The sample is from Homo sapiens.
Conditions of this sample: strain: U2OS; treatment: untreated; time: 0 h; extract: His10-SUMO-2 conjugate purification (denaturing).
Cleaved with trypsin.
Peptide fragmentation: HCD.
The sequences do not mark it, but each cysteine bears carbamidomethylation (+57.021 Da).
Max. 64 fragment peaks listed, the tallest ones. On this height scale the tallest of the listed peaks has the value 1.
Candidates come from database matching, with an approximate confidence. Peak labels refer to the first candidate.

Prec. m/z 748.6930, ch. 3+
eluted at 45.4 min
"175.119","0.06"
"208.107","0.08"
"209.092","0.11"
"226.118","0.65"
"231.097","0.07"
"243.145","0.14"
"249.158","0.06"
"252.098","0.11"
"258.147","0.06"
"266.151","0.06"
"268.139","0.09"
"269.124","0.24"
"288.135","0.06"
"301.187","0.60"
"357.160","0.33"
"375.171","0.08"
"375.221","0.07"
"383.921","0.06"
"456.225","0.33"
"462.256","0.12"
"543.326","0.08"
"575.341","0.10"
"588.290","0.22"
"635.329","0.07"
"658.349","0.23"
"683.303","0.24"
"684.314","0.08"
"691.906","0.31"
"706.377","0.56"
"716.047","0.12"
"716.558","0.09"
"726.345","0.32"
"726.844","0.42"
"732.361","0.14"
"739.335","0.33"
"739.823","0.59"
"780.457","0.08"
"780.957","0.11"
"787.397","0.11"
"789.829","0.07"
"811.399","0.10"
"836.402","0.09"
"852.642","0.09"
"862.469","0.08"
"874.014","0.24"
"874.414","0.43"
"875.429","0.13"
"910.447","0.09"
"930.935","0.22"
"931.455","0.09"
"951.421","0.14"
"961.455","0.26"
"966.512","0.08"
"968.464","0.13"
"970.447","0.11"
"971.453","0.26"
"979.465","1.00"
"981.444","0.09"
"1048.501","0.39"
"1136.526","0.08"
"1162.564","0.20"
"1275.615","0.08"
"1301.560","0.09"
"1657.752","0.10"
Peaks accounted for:
| m/z | ion |
|---|---|
| 268.139 | b2-H2O |
| 269.124 | b2-NH3 |
| 301.187 | y3 |
| 543.326 | y5 |
| 658.349 | y6 |
| 683.303 | internal-PPMELD |
| 787.397 | y7 |
| 836.402 | b7-NH3 |
| 874.414 | y8 |
| 930.935 | y17(2+) |
| 951.421 | b8-NH3 |
| 961.455 | y9 |
| 968.464 | b8 |
| 970.447 | y18-H2O(2+) |
| 979.465 | y18(2+) |
| 1048.501 | y10 |
| 1275.615 | y12 |
Rank 1: [Carbamyl]-NKPPMELDLNSSSEDNKPGK picked at isotope +1, 0.90
Chemical formula: C92H151N27O36S
Calculated monoisotopic mass: 2242.0536 Da
Intensity explained: 36%
Bonds covered: 10 of 19
From protein: Zinc finger protein 608 (ZNF608, Q9ULD9)
Residues: 502-521
Neutral mass: 2243.057 Da (M+1 peak)
Order not shown by the fragments: N1-K2, P4-D8, L9-N10, N16-K17, P18-K20